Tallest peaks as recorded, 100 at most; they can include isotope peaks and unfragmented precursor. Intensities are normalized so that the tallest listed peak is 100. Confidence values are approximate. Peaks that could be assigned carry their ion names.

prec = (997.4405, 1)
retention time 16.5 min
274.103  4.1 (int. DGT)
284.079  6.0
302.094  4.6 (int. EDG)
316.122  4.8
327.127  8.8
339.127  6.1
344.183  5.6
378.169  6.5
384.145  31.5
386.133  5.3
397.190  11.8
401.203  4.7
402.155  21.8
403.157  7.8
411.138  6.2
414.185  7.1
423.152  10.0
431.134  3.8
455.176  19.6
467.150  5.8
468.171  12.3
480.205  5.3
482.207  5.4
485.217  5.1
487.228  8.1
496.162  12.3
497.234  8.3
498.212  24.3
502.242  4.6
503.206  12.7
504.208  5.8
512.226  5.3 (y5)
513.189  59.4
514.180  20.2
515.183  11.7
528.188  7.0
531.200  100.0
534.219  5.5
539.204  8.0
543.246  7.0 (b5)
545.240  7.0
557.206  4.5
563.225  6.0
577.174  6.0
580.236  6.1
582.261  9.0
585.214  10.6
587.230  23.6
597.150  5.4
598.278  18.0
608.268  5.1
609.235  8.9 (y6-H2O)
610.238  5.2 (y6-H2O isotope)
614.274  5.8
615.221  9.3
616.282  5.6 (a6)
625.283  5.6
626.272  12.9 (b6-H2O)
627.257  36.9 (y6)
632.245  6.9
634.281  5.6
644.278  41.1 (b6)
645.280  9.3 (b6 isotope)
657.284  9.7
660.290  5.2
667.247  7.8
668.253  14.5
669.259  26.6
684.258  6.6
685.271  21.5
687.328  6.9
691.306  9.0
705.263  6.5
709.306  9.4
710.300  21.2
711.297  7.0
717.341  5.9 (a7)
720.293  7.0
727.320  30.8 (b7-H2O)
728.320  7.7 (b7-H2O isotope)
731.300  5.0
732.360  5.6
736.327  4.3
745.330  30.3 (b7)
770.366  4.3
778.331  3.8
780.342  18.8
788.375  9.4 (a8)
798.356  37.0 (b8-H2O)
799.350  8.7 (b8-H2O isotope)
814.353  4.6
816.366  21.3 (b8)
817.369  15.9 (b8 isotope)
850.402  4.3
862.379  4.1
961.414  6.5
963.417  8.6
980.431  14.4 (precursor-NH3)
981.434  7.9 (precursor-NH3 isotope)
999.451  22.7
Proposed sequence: QLEDGTTAY (prob. 85%) or LQEDGTTAY (prob. 10%)
Chemical formula: C42H64N10O18
Theoretical neutral mass: 996.4400 Da
Bonds covered: 6 of 8
Measured neutral mass: 996.433 Da
Order not shown by the fragments: Q1-E3

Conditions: Species of origin: Homo sapiens. Conditions of this sample: material: pleural effusion cells; clinical group: epithelioid malignant pleural mesothelioma; extract: HLA class I peptides (W6/32 immunoprecipitation). The peptides were not produced by a protease digestion step. Note that the instrument was Bruker Daltonics timsTOF series.